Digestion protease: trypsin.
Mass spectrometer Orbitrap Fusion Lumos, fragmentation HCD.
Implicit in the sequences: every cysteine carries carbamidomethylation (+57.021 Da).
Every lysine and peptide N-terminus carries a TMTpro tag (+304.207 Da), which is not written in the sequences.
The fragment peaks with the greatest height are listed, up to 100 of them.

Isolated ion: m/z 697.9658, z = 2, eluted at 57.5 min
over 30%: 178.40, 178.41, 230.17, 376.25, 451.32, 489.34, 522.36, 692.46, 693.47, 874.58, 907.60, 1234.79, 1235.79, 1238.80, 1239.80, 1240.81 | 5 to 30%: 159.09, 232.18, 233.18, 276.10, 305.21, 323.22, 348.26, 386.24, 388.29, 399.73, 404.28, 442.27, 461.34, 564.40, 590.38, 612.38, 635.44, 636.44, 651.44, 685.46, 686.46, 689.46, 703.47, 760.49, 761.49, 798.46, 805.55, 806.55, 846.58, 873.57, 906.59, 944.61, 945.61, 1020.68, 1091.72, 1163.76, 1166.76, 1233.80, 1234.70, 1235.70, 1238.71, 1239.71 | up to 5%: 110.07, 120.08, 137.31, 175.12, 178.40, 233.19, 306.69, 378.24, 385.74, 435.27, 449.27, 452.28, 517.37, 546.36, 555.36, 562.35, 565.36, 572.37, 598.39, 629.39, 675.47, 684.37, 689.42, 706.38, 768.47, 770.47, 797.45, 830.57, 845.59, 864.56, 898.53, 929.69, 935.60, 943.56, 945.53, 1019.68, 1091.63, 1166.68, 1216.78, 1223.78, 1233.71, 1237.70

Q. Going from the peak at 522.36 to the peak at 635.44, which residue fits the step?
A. Observed 113.08, residue mass 113.08, matched to leucine or isoleucine (L/I).

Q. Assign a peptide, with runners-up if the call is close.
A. ALTLGLAK (0.99)

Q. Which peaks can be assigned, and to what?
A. {"305.21": "whole tag", "348.26": "a1", "376.25": "b1", "451.32": "y1", "461.34": "a2", "489.34": "b2", "522.36": "y2", "572.37": "b3-H2O", "590.38": "b3", "635.44": "y3", "675.47": "a4", "685.46": "b4-H2O", "692.46": "y4", "703.47": "b4", "760.49": "b5", "805.55": "y5", "873.57": "b6", "906.59": "y6", "944.61": "b7", "1019.68": "y7"}

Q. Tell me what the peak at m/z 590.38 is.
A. Identity of m/z 590.38: b3 - the first 3 residues (ALT), charge 1+.